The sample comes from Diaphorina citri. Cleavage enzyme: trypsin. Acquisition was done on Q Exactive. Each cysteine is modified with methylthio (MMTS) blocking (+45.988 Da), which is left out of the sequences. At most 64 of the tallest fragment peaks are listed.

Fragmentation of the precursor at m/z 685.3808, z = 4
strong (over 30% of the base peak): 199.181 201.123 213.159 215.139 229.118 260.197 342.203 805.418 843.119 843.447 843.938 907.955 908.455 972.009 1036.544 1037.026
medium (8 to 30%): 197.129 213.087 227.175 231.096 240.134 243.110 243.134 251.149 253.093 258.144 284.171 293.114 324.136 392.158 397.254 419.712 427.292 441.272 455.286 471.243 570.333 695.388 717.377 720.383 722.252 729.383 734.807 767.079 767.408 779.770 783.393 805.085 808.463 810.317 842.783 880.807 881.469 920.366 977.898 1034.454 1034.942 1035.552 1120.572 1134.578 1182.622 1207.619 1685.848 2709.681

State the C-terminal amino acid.
Lysine, K.

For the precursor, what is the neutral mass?
2737.494 Da [(m/z − 1.00728) × 4].

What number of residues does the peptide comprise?
23 residues.

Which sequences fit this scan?
VLIDLIEKEFGDLAFPRPDYFLK - probable, 90%

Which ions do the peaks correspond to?
- 843.447: y14^2
- 213.159: b2
- 342.203: int. LID
- 843.119: y21^3+i
- 908.455: y15^2+i
- 805.418: y20^3+i
- 972.009: y16^2
- 1036.544: y17^2
- 843.938: b15-NH3^2
- 260.197: y2
- 907.955: y15^2
- 805.085: y20^3
- 842.783: y21^3
- 471.243: int. DLIE
- 1035.552: y8
- 455.286: int. LIDL
- 1182.622: y9
- 570.333: y4
- 1685.848: y14
- 441.272: b4

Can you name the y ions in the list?
y2, y4, y8, y9, y14, y15, y16, y17, y20 and y21.

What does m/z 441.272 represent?
That peak, m/z 441.272, is b4: the first 4 residues (VLID), charge 1+.